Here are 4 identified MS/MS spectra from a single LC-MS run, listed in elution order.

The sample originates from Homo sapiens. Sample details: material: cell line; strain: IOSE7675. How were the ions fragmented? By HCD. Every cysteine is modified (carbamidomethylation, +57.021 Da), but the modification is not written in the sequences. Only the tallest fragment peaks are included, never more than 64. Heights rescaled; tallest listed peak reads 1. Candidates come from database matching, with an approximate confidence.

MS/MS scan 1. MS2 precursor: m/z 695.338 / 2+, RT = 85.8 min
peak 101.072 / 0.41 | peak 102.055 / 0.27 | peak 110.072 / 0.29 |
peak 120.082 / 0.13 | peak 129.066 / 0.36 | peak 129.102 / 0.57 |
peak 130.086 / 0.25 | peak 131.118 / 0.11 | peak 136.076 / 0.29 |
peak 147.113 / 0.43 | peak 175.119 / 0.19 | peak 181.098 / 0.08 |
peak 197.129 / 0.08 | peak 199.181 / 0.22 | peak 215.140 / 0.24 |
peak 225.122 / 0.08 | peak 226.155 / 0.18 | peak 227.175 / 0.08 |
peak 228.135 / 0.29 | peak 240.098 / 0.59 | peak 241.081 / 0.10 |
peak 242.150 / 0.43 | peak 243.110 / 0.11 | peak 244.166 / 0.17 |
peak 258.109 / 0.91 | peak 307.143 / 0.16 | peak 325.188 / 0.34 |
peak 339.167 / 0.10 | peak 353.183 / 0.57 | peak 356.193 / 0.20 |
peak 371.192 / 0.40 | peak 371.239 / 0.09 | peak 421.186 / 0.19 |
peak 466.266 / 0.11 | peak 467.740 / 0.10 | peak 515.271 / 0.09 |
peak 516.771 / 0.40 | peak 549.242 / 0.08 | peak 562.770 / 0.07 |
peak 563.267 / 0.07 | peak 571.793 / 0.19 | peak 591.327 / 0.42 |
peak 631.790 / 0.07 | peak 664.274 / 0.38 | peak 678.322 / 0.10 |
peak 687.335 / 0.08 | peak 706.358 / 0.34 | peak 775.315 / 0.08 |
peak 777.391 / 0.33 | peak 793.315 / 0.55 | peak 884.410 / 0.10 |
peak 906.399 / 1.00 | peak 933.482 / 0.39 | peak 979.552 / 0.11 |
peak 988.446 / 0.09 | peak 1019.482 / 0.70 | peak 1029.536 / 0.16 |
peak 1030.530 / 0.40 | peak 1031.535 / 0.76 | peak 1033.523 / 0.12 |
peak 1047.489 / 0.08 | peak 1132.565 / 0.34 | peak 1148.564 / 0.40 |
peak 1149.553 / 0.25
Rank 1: EQIILEDQNCK
Match probability: 0.99
Formula: C57H96N16O22S | Explained intensity: 51%
Fragment ions:
* 906.40 = y7+
* 258.11 = b2+
* 1019.48 = y8+
* 240.10 = b2-H2O+
* 353.18 = b3-H2O+
* 129.10 = y1-H2O+
* 793.32 = y6+
* 242.15 = int(QI)
* 147.11 = y1+
* 101.07 = immonium Q
* 371.19 = b3+
* 664.27 = y5+
* 1132.57 = y9+
* 102.06 = a1+
* 130.09 = y1-NH3+
* 199.18 = int(II-CO)
* 421.19 = y3+
* 307.14 = y2+
* 466.27 = b4-H2O+
* 243.11 = int(QN)
* 241.08 = b2-NH3+
* 549.24 = y4+
* 227.18 = int(II)

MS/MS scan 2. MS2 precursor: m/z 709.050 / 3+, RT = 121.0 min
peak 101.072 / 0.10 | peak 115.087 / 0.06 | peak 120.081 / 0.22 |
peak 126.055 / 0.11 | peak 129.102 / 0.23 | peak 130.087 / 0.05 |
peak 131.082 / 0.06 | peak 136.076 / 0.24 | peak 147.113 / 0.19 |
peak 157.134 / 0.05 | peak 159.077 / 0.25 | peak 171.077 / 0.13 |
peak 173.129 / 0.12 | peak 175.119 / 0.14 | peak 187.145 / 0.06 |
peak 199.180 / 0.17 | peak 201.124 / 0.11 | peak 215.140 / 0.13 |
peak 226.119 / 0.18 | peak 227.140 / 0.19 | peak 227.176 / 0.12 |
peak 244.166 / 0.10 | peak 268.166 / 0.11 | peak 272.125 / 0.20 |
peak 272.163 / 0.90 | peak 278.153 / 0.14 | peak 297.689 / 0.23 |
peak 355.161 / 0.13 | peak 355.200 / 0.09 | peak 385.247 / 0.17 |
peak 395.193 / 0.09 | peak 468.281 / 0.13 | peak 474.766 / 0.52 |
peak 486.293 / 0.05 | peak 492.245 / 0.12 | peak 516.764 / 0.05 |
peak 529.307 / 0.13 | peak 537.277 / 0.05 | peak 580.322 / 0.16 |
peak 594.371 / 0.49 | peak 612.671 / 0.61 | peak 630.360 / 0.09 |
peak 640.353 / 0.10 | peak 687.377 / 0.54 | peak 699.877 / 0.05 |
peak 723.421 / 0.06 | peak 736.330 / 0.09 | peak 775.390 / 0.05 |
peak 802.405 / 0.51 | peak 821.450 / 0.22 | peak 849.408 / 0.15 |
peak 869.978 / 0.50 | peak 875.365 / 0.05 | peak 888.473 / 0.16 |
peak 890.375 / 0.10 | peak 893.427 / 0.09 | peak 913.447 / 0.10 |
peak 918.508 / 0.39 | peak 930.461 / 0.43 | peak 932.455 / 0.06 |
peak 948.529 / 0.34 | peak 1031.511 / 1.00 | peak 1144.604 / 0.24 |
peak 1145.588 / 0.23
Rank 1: GRSPSPKSALLTQN(+0.98)GTGSLPR
Match probability: 0.90
Formula: C89H153N29O31 | Explained intensity: 36%
Fragment ions:
* 1031.51 = y10+
* 272.16 = int(SAL)
* 687.38 = y7+
* 802.41 = y8+
* 930.46 = y9+
* 1144.60 = y11+
* 272.13 = int(SPS)
* 385.25 = int(SALL)
* 175.12 = y1+
* 529.31 = y5+
* 913.45 = y9-NH3+
* 101.07 = immonium Q
* 630.36 = y6+
* 355.20 = int(GSLP)

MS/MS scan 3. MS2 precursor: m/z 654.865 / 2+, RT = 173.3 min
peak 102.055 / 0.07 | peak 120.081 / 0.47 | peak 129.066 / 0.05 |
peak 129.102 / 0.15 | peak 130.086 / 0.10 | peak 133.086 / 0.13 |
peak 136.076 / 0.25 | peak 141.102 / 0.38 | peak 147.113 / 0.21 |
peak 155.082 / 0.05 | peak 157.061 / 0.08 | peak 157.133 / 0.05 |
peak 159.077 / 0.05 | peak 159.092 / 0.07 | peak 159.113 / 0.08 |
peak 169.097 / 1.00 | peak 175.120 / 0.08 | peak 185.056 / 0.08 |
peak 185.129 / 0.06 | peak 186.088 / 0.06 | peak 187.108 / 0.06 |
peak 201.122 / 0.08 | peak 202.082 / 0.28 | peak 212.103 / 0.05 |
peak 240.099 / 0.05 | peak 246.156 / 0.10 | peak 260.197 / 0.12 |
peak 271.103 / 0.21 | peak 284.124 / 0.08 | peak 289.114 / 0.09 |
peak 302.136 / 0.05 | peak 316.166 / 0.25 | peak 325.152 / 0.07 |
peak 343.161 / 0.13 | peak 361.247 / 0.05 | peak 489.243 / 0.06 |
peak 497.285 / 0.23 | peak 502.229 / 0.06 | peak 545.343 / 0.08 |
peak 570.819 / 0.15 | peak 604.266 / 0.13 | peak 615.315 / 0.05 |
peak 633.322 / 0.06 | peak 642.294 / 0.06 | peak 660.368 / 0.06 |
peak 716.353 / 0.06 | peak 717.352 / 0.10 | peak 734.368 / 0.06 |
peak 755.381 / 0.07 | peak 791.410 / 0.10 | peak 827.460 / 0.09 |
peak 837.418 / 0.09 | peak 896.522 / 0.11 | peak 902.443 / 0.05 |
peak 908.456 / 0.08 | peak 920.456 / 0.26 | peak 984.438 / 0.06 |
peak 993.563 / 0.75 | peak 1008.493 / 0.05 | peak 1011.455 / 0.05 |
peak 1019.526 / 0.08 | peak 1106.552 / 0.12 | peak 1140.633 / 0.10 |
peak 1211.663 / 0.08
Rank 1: PAFPGTYTITIK
Match probability: 0.99
Formula: C63H97N13O17 | Explained intensity: 52%
Fragment ions:
* 169.10 = b2+
* 993.56 = y9+
* 120.08 = immonium F
* 141.10 = a2+
* 136.08 = immonium Y
* 316.17 = b3+
* 497.29 = y9++
* 147.11 = y1+
* 129.10 = y1-H2O+
* 570.82 = y10++
* 260.20 = y2+
* 130.09 = y1-NH3+
* 1140.63 = y10+
* 1211.66 = y11+
* 633.32 = int(PGTYTI)
* 155.08 = int(PG)
* 361.25 = y3+
* 159.08 = int(GT)

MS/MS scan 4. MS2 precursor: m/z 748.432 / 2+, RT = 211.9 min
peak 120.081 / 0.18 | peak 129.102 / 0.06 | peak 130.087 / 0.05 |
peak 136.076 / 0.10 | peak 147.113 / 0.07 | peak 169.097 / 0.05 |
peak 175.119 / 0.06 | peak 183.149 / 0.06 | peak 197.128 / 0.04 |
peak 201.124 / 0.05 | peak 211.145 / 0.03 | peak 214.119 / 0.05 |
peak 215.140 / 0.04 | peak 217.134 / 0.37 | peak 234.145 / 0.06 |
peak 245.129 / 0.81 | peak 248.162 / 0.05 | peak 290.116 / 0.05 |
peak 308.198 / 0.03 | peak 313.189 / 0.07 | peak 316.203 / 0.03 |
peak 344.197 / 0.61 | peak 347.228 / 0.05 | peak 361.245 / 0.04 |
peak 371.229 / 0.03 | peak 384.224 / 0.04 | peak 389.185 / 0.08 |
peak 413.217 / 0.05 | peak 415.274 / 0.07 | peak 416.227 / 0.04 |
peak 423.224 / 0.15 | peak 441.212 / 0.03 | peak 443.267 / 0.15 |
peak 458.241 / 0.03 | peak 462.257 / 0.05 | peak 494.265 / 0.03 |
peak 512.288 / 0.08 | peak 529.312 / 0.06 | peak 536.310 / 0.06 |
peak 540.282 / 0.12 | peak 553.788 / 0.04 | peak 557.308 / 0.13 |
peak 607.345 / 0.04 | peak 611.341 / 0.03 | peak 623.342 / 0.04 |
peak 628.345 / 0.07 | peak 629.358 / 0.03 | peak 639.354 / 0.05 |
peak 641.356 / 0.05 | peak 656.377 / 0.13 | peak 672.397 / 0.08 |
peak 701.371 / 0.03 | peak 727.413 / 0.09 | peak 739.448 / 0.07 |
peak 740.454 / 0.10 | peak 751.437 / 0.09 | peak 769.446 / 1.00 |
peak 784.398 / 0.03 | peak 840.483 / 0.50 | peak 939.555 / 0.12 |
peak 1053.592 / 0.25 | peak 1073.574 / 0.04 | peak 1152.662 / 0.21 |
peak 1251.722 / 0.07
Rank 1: PFVVNVAPPLDLSK
Match probability: 0.99
Formula: C71H114N16O19 | Explained intensity: 83%
Fragment ions:
* 769.45 = y7+
* 245.13 = b2+
* 344.20 = b3+
* 840.48 = y8+
* 217.13 = a2+
* 1053.59 = y10+
* 1152.66 = y11+
* 120.08 = immonium F
* 423.22 = int(PPLD)
* 443.27 = b4+
* 656.38 = b6+
* 557.31 = b5+
* 540.28 = b5-NH3+
* 939.56 = y9+
* 751.44 = y7-H2O+
* 727.41 = b7+
* 672.40 = y6+
* 147.11 = y1+
* 313.19 = int(VVN)
* 415.27 = a4+
* 1251.72 = y12+
* 129.10 = y1-H2O+
* 183.15 = int(PL-CO)
* 234.15 = y2+
* 536.31 = int(PPLDL)
* 529.31 = a5+
* 462.26 = y4+
* 347.23 = y3+
* 201.12 = int(LS)
* 214.12 = int(VN)
* 130.09 = y1-NH3+
* 639.35 = b6-NH3+
* 169.10 = int(AP)
* 384.22 = int(VNVA)
* 623.34 = int(PPLDLS)
* 211.15 = int(PL)
* 316.20 = a3+
* 308.20 = int(PPL)